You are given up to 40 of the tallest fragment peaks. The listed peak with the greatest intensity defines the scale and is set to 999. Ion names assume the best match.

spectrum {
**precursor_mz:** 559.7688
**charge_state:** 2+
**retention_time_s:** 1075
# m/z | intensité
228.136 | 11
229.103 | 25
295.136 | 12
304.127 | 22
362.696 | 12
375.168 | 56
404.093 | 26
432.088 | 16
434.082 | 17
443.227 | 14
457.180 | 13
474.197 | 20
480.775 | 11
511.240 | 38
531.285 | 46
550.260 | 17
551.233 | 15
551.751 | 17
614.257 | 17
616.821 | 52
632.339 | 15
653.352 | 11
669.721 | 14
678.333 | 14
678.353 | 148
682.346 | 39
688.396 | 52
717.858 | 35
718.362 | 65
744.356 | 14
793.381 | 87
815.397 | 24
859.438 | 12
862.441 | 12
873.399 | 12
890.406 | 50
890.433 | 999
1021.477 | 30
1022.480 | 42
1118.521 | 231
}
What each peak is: {"229.103": "b2", "474.197": "int(PDFN)", "511.240": "y8++", "531.285": "y4", "678.353": "y5", "793.381": "y6", "873.399": "y7-NH3", "890.433": "y7", "1021.477": "y8", "1118.521": "p"}
Peptide: PMPDFNLER (secure)
Theoretical neutral mass: 1117.5226 Da | Intensity explained: 69% | From protein: Lipocalin family protein (Amuc_1177, B2URB7) | Position in protein: 21-29 | Observed mass: 1117.523 Da | Order not shown by the fragments: N6-R9

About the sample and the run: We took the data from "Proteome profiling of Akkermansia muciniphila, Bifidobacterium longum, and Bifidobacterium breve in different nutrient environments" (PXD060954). Sample from Akkermansia muciniphila ATCC BAA-835. Recorded for this sample: strain: ATCC BAA-835; treatment: monoculture; medium: BHI base medium; material: cell pellet; time: 24 h. Protein cleavage by trypsin. The peptides were measured on timsTOF Pro.